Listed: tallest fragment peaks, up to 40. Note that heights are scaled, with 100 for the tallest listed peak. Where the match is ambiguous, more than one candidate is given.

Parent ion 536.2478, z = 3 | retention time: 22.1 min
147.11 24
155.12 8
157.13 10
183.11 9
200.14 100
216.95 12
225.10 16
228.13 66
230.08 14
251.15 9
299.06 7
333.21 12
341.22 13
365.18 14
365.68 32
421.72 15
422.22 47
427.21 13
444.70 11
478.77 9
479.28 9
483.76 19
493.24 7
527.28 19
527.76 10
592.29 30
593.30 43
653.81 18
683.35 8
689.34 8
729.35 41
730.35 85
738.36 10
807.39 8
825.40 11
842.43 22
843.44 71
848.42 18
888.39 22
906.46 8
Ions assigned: 147.11: y1, 683.35: y6, 653.81: y11(2+), 689.34: y12(2+), 230.08: b2
Rank 1: NDAPM[Oxidation]HEINGDHLK
Match confidence: fairly high
Modified residues: oxidation on M5 | Error: +0.6 ppm | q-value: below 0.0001 | Protein: Glypican 4 (GPC4, F1MCX1) | Location: 45-58 | Species: Bos taurus | Observed mass: 1605.722 Da

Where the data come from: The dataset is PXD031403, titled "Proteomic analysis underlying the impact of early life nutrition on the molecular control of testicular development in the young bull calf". Source organism: Bos taurus. The sample: material: testes parenchyma. The proteins underwent trypsin digestion. Fragmentation by HCD; spectra measured on Q Exactive.